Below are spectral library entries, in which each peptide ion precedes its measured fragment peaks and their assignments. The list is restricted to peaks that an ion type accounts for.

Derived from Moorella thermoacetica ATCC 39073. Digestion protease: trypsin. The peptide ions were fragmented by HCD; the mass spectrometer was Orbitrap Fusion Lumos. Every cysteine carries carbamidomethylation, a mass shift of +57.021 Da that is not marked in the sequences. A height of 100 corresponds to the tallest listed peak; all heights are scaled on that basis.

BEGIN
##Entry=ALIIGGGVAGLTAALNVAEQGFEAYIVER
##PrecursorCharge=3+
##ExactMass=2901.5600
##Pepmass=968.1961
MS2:
120.081; 14 "imm F"
136.077; 9 "imm Y"
157.134; 23 "a2+"
171.115; 8 "int. IG"
173.092; 11 "int. TA"
175.119; 31 "y1+"
185.129; 41 "b2+"
201.089; 9 "int. AE"
214.120; 9 "int. NV"
228.135; 14 "int. LN"
242.152; 10 "int. AGL"
271.142; 7 "int. GGGV"
285.158; 7 "int. NVA"
298.213; 65 "b3+"
299.174; 12 "int. ALN"
304.162; 22 "y2+"
403.231; 34 "y3+"
411.299; 11 "b4+"
516.315; 31 "y4+"
582.366; 8 "b7+"
679.380; 28 "y5+"
681.438; 10 "b8+"
750.417; 42 "y6+"
752.466; 11 "b9+"
879.457; 40 "y7+"
1026.530; 32 "y8+"
1083.548; 100 "y9+"
1165.700; 17 "b14+"
1193.608; 7 "y10-H2O+"
1194.585; 17 "y10-NH3+"
1211.607; 46 "y10+"
1340.647; 54 "y11+"
1411.687; 78 "y12+"
1510.766; 16 "y13+"
1624.800; 22 "y14+"
1737.892; 8 "y15+"
END
Chance of being right: 99%